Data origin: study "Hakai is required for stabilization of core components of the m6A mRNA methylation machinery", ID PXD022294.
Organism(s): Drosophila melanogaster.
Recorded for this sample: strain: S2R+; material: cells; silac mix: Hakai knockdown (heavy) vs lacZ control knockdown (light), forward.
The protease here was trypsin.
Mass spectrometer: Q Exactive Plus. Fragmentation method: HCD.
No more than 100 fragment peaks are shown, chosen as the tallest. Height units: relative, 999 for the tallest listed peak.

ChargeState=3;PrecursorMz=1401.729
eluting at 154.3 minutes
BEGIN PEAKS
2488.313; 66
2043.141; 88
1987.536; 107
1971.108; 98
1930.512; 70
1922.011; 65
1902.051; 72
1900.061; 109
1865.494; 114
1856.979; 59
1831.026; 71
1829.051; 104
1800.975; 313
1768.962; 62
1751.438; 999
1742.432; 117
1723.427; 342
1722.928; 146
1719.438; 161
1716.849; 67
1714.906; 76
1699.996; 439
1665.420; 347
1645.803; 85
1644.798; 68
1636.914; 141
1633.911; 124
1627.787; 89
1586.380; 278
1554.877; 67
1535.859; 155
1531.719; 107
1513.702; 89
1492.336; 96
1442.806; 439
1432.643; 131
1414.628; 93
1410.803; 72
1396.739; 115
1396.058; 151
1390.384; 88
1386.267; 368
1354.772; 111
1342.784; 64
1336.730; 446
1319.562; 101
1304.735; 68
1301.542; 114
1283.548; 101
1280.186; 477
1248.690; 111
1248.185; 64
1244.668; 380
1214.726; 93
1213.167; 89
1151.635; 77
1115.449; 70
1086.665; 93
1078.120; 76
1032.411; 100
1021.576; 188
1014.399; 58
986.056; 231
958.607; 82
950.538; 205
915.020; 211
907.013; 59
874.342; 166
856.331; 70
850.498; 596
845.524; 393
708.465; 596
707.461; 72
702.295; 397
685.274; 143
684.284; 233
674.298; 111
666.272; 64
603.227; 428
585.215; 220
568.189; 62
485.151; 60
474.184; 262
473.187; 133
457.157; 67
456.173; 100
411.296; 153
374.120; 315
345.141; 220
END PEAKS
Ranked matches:
1. TQDEEVGDGTTSVIVLAGEM(ox)LAAAEPFLQQQIHPTVIIR(+10) (confidence 0.99)
Modified residues: oxidation on M20 and a heavy SILAC label on R39
Molecular formula: C177[13C]6H298N44[15N]4O62S
Calculated monoisotopic mass: 4202.1445 Da
Intensity explained: 89%
Bonds covered: 30 of 38
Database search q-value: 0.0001
Organism: Drosophila melanogaster
Measured neutral mass: 4202.165 Da
Fragment ions: 345.141 b3, 374.120 int DEE, 411.296 y3, 456.173 b4-H2O, 457.157 b4-NH3, 473.187 int DEEV, 474.184 b4, 585.215 b5-H2O, 603.227 b5, 674.298 a6, 684.284 b6-H2O, 685.274 b6-NH3, 702.295 b6, 708.465 y6, 845.524 y7, 850.498 y14 2+, 856.331 b8-H2O, 874.342 b8, 915.020 y15 2+, 950.538 y16 2+, 958.607 y8, 986.056 y17 2+, 1014.399 b10-H2O, 1021.576 y18 2+, 1032.411 b10, 1078.120 y19 2+, 1086.665 y9, 1115.449 b11-H2O, 1151.635 y20 2+, 1214.726 y10, 1244.668 y22 2+, 1248.185 y23-CH4SO 2+, 1248.690 y23-CH4SO 2+ isotope, 1280.186 y23 2+, 1301.542 b13-H2O, 1304.735 y24-CH4SO 2+, 1319.562 b13, 1336.730 y24 2+, 1342.784 y11, 1386.267 y25 2+, 1396.058 precursor-NH3 3+, 1410.803 y26-CH4SO 2+, 1414.628 b14-H2O, 1432.643 b14, 1442.806 y26 2+, 1492.336 y27 2+, 1513.702 b15-H2O, 1531.719 b15, 1535.859 y28 2+, 1586.380 y29 2+, 1636.914 y30 2+, 1644.798 b16, 1645.803 b16 isotope, 1665.420 y31 2+, 1699.996 y14, 1719.438 y33-CH4SO 2+, 1722.928 y32 2+, 1723.427 y32 2+ isotope, 1742.432 y33-H2O 2+, 1751.438 y33 2+, 1768.962 y34-CH4SO 2+, 1800.975 y34 2+, 1856.979 y35-NH3 2+, 1865.494 y35 2+, 1900.061 y16, 1971.108 y17, 1987.536 y37 2+, 2488.313 y22